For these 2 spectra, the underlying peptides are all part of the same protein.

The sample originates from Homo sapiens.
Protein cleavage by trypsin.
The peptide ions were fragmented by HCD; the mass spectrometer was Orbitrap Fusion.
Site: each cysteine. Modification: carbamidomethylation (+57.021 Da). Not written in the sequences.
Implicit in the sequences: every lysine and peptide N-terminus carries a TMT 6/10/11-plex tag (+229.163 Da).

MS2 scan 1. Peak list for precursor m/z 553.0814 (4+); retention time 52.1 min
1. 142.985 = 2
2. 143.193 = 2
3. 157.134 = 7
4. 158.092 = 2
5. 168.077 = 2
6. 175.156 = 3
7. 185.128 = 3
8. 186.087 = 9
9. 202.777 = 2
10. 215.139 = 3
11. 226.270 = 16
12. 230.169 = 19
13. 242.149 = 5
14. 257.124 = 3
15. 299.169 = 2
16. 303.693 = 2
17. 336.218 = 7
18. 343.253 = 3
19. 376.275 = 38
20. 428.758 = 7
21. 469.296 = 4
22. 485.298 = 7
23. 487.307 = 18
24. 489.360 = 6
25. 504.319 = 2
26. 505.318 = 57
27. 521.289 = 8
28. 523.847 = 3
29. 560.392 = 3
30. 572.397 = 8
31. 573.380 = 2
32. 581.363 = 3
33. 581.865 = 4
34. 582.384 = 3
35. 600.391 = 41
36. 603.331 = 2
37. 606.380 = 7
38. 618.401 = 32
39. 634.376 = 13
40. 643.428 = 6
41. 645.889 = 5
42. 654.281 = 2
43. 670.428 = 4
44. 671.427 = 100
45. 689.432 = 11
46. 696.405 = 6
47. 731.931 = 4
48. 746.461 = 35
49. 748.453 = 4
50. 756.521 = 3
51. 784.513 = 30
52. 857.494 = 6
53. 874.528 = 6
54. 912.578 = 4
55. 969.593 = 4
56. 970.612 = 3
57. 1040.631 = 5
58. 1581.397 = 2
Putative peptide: GFSLLATEDKEALK
Estimated probability: 0.99
Fragment ions: 376.275 -> y1 +K | 489.360 -> y2 +L | 560.392 -> y3 +A | 689.432 -> y4 +E | 523.847 -> y5++ +K | 581.363 -> y6++ +D | 645.889 -> y7++ +E | 696.405 -> y8++ +T | 731.931 -> y9++ +A | 521.289 -> b3 +GFS | 634.376 -> b4 +L | 671.427 -> y4-H2O | 336.218 -> y4-H2O++ | 606.380 -> a4 | 230.169 -> intact tag | 581.865 -> y6++ isotope

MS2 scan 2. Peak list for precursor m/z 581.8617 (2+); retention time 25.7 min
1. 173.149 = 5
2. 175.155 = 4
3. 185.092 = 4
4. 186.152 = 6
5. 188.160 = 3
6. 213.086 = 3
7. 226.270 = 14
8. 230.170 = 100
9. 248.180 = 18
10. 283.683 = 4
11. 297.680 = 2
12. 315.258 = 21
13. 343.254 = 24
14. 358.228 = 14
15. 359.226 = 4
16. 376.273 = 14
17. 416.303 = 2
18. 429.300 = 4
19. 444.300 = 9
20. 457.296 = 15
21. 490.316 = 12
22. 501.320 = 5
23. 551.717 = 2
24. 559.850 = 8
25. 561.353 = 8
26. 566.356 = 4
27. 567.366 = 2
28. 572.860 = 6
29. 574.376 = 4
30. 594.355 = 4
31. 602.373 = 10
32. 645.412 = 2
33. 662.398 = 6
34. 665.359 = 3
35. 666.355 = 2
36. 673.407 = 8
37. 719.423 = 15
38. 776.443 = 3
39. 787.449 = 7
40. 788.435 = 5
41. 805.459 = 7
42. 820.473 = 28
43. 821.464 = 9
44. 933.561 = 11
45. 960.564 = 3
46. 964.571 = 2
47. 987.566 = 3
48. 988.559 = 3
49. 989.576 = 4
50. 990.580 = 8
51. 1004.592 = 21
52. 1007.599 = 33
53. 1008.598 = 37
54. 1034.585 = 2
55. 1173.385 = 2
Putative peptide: LTGTANK
Estimated probability: 0.99
Fragment ions: 376.273 -> y1 +K | 490.316 -> y2 +N | 561.353 -> y3 +A | 662.398 -> y4 +T | 719.423 -> y5 +G | 820.473 -> y6 +T | 343.254 -> b1 +L | 444.300 -> b2 +T | 501.320 -> b3 +G | 602.373 -> b4 +T | 673.407 -> b5 +A | 787.449 -> b6 +N | 315.258 -> a1 | 416.303 -> a2 | 574.376 -> a4 | 645.412 -> a5 | 572.860 -> parent-H2O++ | 230.170 -> intact tag

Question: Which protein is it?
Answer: Poly [ADP-ribose] polymerase 1 (PARP1, P09874).

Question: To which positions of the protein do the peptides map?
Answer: GFSLLATEDKEALK (183-196), LTGTANK (419-425).

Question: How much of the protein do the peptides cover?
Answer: 21 of 1014 residues covered (2%).